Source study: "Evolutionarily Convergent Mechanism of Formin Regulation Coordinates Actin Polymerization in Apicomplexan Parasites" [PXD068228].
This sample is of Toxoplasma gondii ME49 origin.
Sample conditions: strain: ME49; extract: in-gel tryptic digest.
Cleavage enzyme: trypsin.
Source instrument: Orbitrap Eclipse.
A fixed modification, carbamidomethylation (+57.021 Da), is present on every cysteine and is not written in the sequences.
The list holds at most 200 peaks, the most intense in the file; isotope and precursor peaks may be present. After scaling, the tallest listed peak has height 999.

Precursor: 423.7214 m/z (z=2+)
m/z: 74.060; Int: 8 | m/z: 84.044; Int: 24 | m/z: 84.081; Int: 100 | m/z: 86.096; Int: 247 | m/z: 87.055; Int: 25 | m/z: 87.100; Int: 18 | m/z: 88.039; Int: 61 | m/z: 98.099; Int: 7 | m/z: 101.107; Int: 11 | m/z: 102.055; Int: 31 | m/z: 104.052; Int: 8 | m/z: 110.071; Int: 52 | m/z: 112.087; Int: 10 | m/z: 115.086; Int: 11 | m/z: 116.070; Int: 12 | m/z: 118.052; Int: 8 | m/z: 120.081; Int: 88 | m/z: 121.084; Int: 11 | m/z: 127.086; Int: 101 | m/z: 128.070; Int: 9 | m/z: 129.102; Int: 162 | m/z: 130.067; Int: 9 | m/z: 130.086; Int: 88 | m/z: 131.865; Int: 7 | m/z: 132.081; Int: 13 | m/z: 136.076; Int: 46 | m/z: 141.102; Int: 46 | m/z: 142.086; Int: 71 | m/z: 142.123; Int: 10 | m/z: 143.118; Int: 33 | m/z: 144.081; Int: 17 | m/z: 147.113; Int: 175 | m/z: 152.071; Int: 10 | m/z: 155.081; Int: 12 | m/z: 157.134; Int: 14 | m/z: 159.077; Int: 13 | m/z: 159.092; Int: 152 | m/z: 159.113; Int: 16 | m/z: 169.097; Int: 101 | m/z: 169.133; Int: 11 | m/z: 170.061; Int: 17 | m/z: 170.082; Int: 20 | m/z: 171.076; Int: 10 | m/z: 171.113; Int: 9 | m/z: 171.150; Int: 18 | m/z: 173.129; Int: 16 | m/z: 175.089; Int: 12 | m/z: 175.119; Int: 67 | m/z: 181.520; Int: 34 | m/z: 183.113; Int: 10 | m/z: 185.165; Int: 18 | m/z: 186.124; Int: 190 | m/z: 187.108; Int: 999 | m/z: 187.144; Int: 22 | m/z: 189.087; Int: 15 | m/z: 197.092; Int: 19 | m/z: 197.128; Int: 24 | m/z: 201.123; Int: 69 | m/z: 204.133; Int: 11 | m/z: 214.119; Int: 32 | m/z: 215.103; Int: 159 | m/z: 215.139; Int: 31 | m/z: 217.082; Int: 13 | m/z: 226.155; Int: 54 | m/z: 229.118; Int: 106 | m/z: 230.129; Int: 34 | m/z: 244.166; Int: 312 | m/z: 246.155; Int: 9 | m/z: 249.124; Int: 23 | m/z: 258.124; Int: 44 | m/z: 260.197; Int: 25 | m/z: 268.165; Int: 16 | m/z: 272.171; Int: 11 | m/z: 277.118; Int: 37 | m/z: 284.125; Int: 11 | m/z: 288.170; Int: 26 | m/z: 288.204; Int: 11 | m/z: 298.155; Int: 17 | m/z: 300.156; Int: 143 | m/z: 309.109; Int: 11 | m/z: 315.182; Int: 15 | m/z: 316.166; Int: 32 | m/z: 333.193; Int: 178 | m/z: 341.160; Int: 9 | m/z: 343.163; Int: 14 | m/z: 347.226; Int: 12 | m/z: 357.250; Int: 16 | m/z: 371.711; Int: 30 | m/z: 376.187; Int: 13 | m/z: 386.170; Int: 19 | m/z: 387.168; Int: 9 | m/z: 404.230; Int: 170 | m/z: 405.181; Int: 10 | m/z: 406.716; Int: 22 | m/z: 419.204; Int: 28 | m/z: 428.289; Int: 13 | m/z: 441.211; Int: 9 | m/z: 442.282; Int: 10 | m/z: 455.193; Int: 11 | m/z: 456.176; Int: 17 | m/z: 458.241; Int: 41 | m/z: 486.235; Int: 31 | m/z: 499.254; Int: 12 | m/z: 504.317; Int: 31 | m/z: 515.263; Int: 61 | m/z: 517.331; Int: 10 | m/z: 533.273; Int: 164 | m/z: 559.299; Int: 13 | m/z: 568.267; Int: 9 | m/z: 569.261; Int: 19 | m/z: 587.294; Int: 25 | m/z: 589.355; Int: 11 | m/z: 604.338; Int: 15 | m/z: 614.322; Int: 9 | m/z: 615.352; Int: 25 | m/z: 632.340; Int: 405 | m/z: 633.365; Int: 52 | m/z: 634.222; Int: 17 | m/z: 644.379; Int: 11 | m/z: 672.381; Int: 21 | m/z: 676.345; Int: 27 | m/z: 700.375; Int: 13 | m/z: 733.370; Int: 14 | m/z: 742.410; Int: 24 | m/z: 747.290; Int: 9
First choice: DVVEAWK
Probability correct: 99%
Modifications: none
Elemental formula: C39H59N9O12
Monoisotopic mass: 845.4283 Da
Intensity explained: 55%
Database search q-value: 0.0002
Measured neutral mass: 845.428 Da
Order not shown by the fragments: D1-V2
Ions assigned: 187.11 a2, 632.34 y5, 333.19 y2, 147.11 y1, 404.23 y3, 533.27 y4, 129.10 y1-H2O, 215.10 b2, 159.09 W immonium, 300.16 int VEA, 229.12 int VE, 84.08 K-NH3 immonium, 130.09 y1-NH3, 201.12 int VE-CO, 88.04 a1, 515.26 y4-H2O, 258.12 int AW, 230.13 int AW-CO, 316.17 y2-NH3, 102.06 E immonium, 486.24 int VEAW, 84.04 E-H2O immonium, 197.09 b2-H2O, 315.18 y2-H2O, 101.11 K immonium, 387.17 int EAW
Probably co-isolated: NVEFIPK [z=2] - 214.12 b2, 244.17 y2, 343.16 b3, 357.25 y3, 504.32 y4, 633.37 y5